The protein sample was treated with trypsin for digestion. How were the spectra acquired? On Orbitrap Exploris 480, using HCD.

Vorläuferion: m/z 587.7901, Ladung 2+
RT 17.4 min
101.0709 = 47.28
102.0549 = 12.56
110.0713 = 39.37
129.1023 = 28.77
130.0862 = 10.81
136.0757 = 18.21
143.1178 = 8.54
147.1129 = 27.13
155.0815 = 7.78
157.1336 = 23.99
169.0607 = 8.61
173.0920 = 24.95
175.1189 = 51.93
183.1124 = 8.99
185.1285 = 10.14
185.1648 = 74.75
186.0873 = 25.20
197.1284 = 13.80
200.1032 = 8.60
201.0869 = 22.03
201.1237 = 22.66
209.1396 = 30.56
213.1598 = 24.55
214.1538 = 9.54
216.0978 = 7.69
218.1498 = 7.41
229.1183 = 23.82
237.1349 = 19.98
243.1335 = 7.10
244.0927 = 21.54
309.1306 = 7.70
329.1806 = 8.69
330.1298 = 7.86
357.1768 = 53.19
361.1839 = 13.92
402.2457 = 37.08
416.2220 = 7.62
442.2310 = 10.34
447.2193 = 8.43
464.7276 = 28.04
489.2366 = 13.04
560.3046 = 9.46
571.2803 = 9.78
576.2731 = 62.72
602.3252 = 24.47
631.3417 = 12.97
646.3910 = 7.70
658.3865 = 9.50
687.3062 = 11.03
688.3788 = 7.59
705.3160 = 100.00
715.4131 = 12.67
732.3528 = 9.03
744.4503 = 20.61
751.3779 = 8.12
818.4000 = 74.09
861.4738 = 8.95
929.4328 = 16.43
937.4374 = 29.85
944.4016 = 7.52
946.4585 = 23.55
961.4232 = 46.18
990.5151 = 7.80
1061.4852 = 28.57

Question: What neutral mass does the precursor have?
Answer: In daltons, 1173.566, from (m/z − 1.00728) × 2.

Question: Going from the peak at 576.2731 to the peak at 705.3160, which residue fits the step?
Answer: Peak-to-peak difference 129.0429; matches glutamate (E), residue mass 129.0426.

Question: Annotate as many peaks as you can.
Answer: y1 175.1189 | y3 361.1839 | y4 489.2366 | y5 576.2731 | y6 705.3160 | y7 818.4000 | y8 946.4585 | y9 1061.4852 | b2 229.1183 | b3 357.1768 | y6-H2O 687.3062 | y8-NH3 929.4328 | y8-H2O²⁺ 464.7276 | a2 201.1237 | a3 329.1806 | imm. Q 101.0709 | imm. E 102.0549

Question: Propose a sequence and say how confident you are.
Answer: LDQLESQADR
Confidence: almost certain

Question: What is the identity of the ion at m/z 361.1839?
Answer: m/z 361.1839 = y3; the last 3 residues (ADR), charge 1+.